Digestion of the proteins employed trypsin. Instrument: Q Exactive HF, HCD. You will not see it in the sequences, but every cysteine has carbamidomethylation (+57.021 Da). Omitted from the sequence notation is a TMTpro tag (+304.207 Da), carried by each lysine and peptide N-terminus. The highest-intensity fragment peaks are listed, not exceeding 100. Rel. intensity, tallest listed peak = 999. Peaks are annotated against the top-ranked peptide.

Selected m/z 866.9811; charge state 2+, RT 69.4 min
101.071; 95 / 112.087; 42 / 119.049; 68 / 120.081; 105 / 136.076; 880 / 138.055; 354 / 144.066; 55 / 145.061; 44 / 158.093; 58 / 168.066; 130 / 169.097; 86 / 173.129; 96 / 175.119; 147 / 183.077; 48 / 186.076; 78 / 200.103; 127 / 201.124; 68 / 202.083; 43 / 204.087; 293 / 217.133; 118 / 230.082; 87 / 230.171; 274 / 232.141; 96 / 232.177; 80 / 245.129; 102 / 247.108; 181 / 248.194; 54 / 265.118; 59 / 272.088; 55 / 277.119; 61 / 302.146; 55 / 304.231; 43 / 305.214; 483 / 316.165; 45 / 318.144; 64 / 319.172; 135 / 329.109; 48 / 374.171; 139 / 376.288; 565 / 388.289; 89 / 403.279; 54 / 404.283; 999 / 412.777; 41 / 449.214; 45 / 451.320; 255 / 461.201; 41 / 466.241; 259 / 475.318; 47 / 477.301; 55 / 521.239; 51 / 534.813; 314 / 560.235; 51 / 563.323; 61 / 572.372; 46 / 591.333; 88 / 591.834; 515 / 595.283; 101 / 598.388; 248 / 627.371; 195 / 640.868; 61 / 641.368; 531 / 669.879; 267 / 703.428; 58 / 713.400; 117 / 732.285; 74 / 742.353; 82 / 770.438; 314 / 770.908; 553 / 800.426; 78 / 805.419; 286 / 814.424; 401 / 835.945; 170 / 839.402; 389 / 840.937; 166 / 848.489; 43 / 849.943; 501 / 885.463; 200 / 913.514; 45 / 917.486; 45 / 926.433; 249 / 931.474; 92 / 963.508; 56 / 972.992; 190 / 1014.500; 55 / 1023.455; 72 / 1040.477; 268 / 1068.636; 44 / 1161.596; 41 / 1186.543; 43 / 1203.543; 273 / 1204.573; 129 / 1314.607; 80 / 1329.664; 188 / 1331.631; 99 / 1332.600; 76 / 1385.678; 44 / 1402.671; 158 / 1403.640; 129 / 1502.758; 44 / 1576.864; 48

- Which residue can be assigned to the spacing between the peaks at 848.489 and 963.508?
  Spacing 115.019 -> aspartate (D), residue mass 115.027.

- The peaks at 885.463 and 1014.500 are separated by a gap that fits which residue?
  Observed difference: 129.037. Matching residue: glutamate (E). Residue mass: 129.043.

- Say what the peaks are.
  451.320,y1
598.388,y2
770.438,y4
885.463,y5
1014.500,y6
1329.664,y9
404.283,b1
572.372,b3
848.489,b5
963.508,b6
376.288,a1
120.081,imm F
305.214,cleaved tag

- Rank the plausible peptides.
  #1 VPAFEDGDFK (0.90)